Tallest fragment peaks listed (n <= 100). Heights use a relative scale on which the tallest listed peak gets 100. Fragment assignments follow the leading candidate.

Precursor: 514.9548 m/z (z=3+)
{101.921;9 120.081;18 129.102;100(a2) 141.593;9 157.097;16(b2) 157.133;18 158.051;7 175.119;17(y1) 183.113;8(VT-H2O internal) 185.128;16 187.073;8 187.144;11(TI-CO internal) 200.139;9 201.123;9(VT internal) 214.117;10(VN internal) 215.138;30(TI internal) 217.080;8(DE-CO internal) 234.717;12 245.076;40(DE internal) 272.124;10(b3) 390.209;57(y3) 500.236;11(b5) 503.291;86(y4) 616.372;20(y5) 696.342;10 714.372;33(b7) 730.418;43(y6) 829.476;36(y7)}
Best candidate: GVDEVTIVNILTNR (0.99)
Matched intensity: 82%
Bonds covered: 9 of 13
From protein: Annexin A2 (ANXA2, P07355)
Measured neutral mass: 1541.843 Da

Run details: The sample was sourced from Homo sapiens. Frozen tumor tissue digested with trypsin; label-free nanoLC-MS/MS on Ultimate 3000 RSLC with EASY-Spray C18 50 cm column coupled to Q Exactive Plus, data-dependent top-15 HCD acquisition. Conditions of this sample: material: tumor tissue; clinical group: papillary craniopharyngioma. Digestion: trypsin. Mass spectrometer: Q Exactive Plus. Fragmentation method: HCD.